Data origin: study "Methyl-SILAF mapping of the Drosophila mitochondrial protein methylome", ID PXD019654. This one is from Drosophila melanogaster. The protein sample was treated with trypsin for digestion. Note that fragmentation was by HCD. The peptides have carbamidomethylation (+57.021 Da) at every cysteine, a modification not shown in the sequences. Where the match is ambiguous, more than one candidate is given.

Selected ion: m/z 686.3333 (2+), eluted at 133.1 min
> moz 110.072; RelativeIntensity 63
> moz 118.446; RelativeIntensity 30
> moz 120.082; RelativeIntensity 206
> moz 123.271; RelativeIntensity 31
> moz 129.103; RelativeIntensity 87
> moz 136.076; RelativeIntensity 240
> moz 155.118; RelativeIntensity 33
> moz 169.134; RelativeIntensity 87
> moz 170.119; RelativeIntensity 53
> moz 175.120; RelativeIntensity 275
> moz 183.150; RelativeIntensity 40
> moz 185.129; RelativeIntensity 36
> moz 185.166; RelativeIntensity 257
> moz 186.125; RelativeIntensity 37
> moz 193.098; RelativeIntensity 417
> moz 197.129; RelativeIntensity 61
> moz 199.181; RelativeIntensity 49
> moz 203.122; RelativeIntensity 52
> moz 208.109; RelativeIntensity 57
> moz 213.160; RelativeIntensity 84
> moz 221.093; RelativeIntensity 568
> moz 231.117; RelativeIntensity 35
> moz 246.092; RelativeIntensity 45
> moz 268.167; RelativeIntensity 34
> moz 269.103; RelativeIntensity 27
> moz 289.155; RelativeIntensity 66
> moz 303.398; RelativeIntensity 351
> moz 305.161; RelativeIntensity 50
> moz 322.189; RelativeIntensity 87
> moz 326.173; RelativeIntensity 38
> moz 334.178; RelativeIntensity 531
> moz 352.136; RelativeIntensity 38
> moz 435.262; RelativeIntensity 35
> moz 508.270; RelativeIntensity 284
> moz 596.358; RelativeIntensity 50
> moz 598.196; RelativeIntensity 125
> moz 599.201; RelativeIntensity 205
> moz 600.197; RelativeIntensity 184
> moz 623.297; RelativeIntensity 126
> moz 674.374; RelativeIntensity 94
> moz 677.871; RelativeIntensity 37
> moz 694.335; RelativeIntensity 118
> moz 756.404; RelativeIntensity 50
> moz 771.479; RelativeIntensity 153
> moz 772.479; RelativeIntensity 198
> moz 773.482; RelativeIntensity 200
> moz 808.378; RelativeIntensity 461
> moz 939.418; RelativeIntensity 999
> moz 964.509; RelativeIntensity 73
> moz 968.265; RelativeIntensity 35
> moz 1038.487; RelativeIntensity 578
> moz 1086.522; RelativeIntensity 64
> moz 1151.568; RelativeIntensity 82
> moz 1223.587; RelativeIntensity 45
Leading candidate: GYLVMNADWFR
ID confidence: near certain
Mods: none
Chemical formula: C64H90N16O16S
Calculated monoisotopic mass: 1370.6441 Da
Bonds covered: 9 of 10
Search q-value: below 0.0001
Organism: Drosophila melanogaster
Residues whose order the peaks leave open: G1-Y2
Annotation:
- imm. F, 120.08
- imm. Y, 136.08
- y1, 175.12
- int(LV-CO), 185.17
- a2, 193.10
- int(VM-CO), 203.12
- int(LV), 213.16
- b2, 221.09
- int(VM), 231.12
- int(MN), 246.09
- y2-NH3, 305.16
- y2, 322.19
- b3, 334.18
- y3, 508.27
- y4, 623.30
- y5, 694.34
- y6, 808.38
- y7, 939.42
- y8, 1038.49
- y9, 1151.57